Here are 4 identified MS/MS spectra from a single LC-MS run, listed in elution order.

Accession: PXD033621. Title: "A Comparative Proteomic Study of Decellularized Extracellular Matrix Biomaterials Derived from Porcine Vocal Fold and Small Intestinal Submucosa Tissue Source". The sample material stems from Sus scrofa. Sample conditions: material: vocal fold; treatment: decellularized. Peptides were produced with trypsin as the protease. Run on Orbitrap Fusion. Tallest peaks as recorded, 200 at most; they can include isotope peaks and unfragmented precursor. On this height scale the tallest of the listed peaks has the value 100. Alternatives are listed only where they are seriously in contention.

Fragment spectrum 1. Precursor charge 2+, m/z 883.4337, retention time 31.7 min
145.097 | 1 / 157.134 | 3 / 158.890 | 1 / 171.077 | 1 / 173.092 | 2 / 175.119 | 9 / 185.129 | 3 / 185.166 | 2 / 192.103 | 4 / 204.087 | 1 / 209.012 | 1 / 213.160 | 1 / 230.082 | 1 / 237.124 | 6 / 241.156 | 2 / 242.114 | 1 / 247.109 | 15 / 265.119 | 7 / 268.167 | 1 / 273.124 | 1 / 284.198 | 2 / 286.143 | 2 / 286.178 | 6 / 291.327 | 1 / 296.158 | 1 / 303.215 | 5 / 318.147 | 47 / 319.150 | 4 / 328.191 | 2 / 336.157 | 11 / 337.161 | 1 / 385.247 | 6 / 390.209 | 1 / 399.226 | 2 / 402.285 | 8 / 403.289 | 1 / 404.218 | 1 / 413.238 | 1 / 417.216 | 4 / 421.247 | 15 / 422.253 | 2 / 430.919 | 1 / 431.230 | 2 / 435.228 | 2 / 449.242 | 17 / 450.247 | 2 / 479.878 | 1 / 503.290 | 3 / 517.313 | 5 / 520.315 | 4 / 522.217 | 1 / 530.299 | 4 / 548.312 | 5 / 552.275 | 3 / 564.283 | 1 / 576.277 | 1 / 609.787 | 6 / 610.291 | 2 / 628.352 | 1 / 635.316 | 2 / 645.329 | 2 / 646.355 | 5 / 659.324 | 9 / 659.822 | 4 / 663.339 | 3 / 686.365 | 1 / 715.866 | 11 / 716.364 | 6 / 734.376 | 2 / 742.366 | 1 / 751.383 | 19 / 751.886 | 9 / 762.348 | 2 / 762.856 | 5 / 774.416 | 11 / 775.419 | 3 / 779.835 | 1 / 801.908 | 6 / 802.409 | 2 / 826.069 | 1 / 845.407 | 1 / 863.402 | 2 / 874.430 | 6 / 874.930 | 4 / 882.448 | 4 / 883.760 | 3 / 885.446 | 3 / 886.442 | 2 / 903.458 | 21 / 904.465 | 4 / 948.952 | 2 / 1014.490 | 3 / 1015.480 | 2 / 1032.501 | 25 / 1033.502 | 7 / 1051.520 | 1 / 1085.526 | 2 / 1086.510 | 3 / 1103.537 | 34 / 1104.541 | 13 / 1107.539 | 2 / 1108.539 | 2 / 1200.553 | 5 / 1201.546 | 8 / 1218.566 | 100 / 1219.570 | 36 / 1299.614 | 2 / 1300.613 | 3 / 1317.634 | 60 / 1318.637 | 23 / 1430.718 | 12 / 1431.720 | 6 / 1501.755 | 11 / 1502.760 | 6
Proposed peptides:
* YTALVDAEEQEDVKR, 99%
Modified residues: none
Monoisotopic mass: 1764.8530 Da
Assignments:
| m/z | ion |
|---|---|
| 1218.566 | y10 |
| 1317.634 | y11 |
| 318.147 | b3-18 |
| 1219.570 | y10 M+1 |
| 1103.537 | y9 |
| 1032.501 | y8 |
| 1318.637 | y11 M+1 |
| 903.458 | y7 |
| 751.383 | y13^2 |
| 449.242 | b4 |
| 247.109 | b2-18 |
| 421.247 | a4 |
| 1104.541 | y9 M+1 |
| 1430.718 | y12 |
| 336.157 | b3 |
| 774.416 | y6 |
| 715.866 | y12^2 |
| 1501.755 | y13 |
| 175.119 | y1 |
| 751.886 | y13^2 M+1 |
| 659.324 | y11^2 |
| 1201.546 | y10-17 |
| 402.285 | y3 |
| 1033.502 | y8 M+1 |
| 265.119 | b2 |
| 385.247 | int(TALV) |
| 801.908 | y14^2 |
| 286.178 | int(TAL) |
| 237.124 | a2 |
| 874.430 | p-18^2 |
| 1431.720 | y12 M+1 |
| 609.787 | y10^2 |
| 716.364 | y12^2 M+1 |
| 1502.760 | y13 M+1 |
| 517.313 | y4 |
| 646.355 | y5 |
| 1200.553 | y10-18 |
| 303.215 | y2 |
| 548.312 | b5 |
| 530.299 | b5-18 |
| 520.315 | a5 |
| 904.465 | y7 M+1 |
| 319.150 | b3-18 M+1 |
| 874.930 | p-18^2 M+1 |
| 659.822 | y11^2 M+1 |
| 185.129 | int(AL) |
| 885.446 | y7-18 |
| 663.339 | b6 |
| 1300.613 | y11-17 |
| 1014.490 | y8-18 |
| 552.275 | y9^2 |
| 1086.510 | y9-17 |
| 157.134 | int(AL-28) |
| 775.419 | y6 M+1 |
| 802.409 | y14^2 M+1 |
| 399.226 | int(ALVD) |
| 610.291 | y10^2 M+1 |
| 284.198 | int(ALV) |
| 645.329 | b6-18 |
| 1299.614 | y11-18 |
| 185.166 | int(LV-28) |
| 431.230 | b4-18 |
| 286.143 | int(VDA) |
| 173.092 | int(TA) |
| 1015.480 | y8-17 |
| 450.247 | b4 M+1 |
| 734.376 | b7 |
| 328.191 | int(LVD) |
| 886.442 | y7-18 M+1 |
| 422.253 | a4 M+1 |
| 1085.526 | y9-18 |
| 337.161 | b3 M+1 |
| 628.352 | y5-18 |
| 845.407 | b8-18 |
| 213.160 | int(LV) |
| 403.289 | y3 M+1 |
| 268.167 | int(TAL-18) |
| 145.097 | int(TA-28) |

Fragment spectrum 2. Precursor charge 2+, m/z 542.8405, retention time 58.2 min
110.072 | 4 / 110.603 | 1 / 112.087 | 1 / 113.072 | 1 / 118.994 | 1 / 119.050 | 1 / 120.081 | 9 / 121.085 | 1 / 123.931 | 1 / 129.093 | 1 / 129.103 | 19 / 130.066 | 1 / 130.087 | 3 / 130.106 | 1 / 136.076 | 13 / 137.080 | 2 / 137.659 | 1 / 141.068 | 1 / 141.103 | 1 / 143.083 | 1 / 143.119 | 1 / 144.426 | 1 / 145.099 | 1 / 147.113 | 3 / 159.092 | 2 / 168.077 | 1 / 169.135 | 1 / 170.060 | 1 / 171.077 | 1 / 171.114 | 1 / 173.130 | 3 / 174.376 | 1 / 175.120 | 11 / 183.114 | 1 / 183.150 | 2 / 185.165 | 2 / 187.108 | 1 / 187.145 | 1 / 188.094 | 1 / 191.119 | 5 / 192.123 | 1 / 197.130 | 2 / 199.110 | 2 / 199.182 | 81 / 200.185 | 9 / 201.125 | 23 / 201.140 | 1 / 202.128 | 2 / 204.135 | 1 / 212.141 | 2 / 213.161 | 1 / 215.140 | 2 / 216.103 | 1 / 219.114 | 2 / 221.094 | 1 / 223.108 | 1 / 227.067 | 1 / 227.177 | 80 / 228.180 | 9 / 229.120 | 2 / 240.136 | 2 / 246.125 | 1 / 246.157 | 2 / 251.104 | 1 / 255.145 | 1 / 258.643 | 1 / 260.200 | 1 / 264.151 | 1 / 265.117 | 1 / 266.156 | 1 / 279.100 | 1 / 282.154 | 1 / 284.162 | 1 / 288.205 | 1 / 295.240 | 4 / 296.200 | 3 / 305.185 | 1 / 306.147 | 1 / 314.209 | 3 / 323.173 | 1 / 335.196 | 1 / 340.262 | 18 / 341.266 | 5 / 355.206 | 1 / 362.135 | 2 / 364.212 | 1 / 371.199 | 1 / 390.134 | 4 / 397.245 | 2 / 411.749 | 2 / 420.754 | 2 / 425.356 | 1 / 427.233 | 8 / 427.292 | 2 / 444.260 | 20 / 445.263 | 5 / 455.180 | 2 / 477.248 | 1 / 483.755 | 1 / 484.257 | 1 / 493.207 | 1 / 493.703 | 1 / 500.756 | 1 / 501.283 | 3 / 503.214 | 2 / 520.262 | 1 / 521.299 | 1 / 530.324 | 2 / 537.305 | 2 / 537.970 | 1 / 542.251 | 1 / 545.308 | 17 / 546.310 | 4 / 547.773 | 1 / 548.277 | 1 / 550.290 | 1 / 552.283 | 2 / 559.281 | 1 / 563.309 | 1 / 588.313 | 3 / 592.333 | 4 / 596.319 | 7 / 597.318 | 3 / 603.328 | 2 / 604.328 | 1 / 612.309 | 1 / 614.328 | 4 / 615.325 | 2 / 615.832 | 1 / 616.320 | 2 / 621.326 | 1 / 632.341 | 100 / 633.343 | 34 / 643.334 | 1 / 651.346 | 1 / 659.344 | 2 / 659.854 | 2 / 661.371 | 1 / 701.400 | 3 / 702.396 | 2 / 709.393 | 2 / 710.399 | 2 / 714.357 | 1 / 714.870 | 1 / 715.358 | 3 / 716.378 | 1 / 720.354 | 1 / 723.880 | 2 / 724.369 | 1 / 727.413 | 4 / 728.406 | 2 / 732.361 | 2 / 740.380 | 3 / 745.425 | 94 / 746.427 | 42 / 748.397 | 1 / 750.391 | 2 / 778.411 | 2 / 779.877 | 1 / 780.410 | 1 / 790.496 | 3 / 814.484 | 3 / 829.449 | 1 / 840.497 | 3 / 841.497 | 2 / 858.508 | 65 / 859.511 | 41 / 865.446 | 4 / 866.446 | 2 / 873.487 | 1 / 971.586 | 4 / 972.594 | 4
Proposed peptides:
* LLILSTPTAR, 99%
Modified residues: none
Monoisotopic mass: 1083.6652 Da
Assignments:
| m/z | ion |
|---|---|
| 632.341 | y6 |
| 745.425 | y7 |
| 199.182 | a2 |
| 227.177 | b2 |
| 858.508 | y8 |
| 746.427 | y7 M+1 |
| 859.511 | y8 M+1 |
| 633.343 | y6 M+1 |
| 201.125 | int(LS) |
| 444.260 | y4 |
| 340.262 | b3 |
| 545.308 | y5 |
| 175.120 | y1 |
| 228.180 | b2 M+1 |
| 200.185 | a2 M+1 |
| 427.233 | y4-17 |
| 445.263 | y4 M+1 |
| 341.266 | b3 M+1 |
| 727.413 | y7-18 |
| 614.328 | y6-18 |
| 971.586 | y9 |
| 546.310 | y5 M+1 |
| 972.594 | y9 M+1 |
| 314.209 | int(ILS) |
| 840.497 | y8-18 |
| 173.130 | int(LS-28) |
| 296.200 | int(ILS-18) |
| 427.292 | int(LILS) |
| 420.754 | y8-18^2 |
| 841.497 | y8-18 M+1 |
| 199.110 | int(TP) |
| 246.157 | y2 |
| 202.128 | int(LS) M+1 |
| 183.114 | int(LS-18) |
| 171.114 | int(TP-28) |
| 264.151 | y5-18^2 |
| 364.212 | y7-18^2 |
| 112.087 | Imm-R-17 |

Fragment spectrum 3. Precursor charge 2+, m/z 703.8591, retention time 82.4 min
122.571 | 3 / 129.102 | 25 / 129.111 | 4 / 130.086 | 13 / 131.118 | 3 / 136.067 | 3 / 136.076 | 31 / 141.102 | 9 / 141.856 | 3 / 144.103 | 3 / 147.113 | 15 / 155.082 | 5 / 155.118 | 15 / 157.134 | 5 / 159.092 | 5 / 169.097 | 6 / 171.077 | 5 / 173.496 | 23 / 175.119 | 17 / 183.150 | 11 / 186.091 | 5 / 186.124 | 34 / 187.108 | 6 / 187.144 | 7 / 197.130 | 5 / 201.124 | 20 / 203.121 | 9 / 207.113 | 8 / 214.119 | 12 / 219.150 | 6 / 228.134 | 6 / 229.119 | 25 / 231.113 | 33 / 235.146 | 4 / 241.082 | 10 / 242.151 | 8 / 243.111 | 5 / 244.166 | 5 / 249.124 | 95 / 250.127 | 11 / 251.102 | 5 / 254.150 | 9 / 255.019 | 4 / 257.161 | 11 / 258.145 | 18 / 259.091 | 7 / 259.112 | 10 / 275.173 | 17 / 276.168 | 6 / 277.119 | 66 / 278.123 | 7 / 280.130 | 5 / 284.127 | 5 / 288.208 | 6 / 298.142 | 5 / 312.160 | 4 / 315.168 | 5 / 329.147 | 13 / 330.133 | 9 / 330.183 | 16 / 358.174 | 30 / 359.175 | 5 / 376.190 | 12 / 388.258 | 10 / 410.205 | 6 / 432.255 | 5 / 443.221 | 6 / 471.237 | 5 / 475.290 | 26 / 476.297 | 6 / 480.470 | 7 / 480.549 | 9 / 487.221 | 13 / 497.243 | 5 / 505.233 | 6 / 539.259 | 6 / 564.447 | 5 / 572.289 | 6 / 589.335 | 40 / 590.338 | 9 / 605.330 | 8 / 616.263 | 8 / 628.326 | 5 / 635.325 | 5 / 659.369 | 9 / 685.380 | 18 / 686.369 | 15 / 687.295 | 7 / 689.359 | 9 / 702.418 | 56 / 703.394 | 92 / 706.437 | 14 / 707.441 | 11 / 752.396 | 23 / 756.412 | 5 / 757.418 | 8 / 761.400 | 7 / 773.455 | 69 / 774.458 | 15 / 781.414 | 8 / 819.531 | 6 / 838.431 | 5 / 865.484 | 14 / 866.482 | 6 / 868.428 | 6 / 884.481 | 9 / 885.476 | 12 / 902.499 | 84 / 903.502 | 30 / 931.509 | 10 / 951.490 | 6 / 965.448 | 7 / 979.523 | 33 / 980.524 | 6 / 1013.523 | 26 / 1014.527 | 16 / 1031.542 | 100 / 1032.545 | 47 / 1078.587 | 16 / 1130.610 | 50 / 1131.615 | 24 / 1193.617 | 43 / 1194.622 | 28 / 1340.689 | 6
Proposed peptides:
* EFVEEALNSLQK, 99%
Modified residues: none
Monoisotopic mass: 1405.7089 Da
Assignments:
| m/z | ion |
|---|---|
| 1031.542 | y9 |
| 249.124 | a2 |
| 902.499 | y8 |
| 773.455 | y7 |
| 277.119 | b2 |
| 1130.610 | y10 |
| 1032.545 | y9 M+1 |
| 589.335 | y5 |
| 903.502 | y8 M+1 |
| 358.174 | b3-18 |
| 475.290 | y4 |
| 1013.523 | y9-18 |
| 129.102 | y1-18 |
| 229.119 | int(VE) |
| 1131.615 | y10 M+1 |
| 201.124 | int(SL) |
| 258.145 | y2-17 |
| 275.173 | y2 |
| 1014.527 | y9-18 M+1 |
| 147.113 | y1 |
| 774.458 | y7 M+1 |
| 130.086 | y1-17 |
| 487.221 | b4-18 |
| 885.476 | y8-17 |
| 376.190 | b3 |
| 257.161 | y2-18 |
| 250.127 | a2 M+1 |
| 388.258 | y3 |
| 259.112 | b2-18 |
| 330.133 | int(EEA) |
| 590.338 | y5 M+1 |
| 884.481 | y8-18 |
| 616.263 | b5-18 |
| 242.151 | int(LQ) |
| 278.123 | b2 M+1 |
| 687.295 | b6-18 |
| 505.233 | b4 |
| 476.297 | y4 M+1 |
| 228.134 | int(LN) |
| 359.175 | b3-18 M+1 |
| 315.168 | int(LNS) |

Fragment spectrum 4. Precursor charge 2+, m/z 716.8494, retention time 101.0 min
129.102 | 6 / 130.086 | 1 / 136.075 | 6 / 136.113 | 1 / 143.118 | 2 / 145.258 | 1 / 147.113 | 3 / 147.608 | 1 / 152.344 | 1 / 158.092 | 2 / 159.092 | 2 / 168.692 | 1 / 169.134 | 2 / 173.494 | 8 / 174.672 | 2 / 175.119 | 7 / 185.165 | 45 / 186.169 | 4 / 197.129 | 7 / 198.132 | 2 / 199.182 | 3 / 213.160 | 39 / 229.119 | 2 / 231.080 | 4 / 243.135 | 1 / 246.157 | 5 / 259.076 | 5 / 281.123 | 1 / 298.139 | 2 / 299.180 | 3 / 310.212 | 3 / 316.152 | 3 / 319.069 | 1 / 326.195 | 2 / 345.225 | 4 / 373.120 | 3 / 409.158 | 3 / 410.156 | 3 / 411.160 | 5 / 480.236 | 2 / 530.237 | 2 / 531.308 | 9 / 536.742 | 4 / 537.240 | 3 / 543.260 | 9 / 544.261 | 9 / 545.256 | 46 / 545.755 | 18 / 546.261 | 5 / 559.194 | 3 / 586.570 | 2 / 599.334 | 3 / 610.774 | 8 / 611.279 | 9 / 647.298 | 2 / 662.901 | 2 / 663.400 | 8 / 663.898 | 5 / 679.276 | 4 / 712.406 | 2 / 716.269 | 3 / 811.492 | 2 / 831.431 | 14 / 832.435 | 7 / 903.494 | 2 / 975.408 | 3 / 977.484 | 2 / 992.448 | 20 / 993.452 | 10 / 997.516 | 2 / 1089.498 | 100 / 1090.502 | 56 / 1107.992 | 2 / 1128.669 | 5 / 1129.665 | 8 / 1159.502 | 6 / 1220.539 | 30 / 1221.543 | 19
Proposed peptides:
* VIMPC[+58.0055]NWWVAR, 99%
Modified residues: carboxymethylation on C5
Monoisotopic mass: 1431.6791 Da
Assignments:
| m/z | ion |
|---|---|
| 1089.498 | y8 |
| 1090.502 | y8 M+1 |
| 545.256 | y8^2 |
| 185.165 | a2 |
| 213.160 | b2 |
| 1220.539 | y9 |
| 992.448 | y7 |
| 1221.543 | y9 M+1 |
| 545.755 | y8^2 M+1 |
| 831.431 | y6 |
| 993.452 | y7 M+1 |
| 611.279 | y9^2 M+1 |
| 531.308 | y4 |
| 610.774 | y9^2 |
| 175.119 | y1 |
| 832.435 | y6 M+1 |
| 246.157 | y2 |
| 546.261 | y8^2 M+2 |
| 259.076 | int(PC[+58.0055]) |
| 536.742 | y8-17^2 |
| 345.225 | y3 |
| 231.080 | int(PC[+58.0055]-28) |
| 186.169 | a2 M+1 |
| 537.240 | y8-17^2 M+1 |
| 975.408 | y7-17 |
| 373.120 | int(PC[+58.0055]N) |
| 326.195 | b3-18 |
| 159.092 | Imm-W |
| 158.092 | y1-17 |